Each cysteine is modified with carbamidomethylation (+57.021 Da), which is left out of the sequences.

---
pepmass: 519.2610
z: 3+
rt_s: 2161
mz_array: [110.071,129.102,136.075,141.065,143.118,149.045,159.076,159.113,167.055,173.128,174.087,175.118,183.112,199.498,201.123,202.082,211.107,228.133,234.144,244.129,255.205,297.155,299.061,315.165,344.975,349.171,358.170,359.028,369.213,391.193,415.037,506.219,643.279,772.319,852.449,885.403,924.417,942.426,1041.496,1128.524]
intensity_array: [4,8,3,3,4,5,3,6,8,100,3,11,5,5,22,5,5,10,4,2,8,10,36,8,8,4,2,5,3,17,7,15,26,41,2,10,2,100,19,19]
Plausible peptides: {"TVLNSVGIEHDSER": "high"}
Mass error: -1.7 ppm
Intensity explained: 78%
Backbone bonds with an ion: 10 of 13
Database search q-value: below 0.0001
From protein: Large ribosomal subunit protein P2 (G4VFI4)
Species: Schistosoma mansoni
Precursor neutral mass: 1554.761 Da
Residues whose order the peaks leave open: T1-V2, L3-N4, S12-E13
Peak labels: 173.128 is a2; 942.426 is y8; 772.319 is y6; 643.279 is y5; 201.123 is b2; 1128.524 is y10; 1041.496 is y9; 391.193 is y3; 506.219 is y4; 175.118 is y1; 885.403 is y7; 228.133 is internal LN; 297.155 is internal LNS-H2O; 315.165 is internal LNS; 183.112 is b2-H2O; 202.082 is internal NS; 110.071 is imm H; 174.087 is internal NS-CO; 924.417 is y8-H2O; 244.129 is internal SVG; 358.170 is internal NSVG

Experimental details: Sample source (organism): Schistosoma mansoni. Recorded for this sample: material: esophageal fragment of adult worm; time: adult, 45 days after mouse infection. Enzymatic digestion was performed using trypsin. The measurements were made on Q Exactive HF.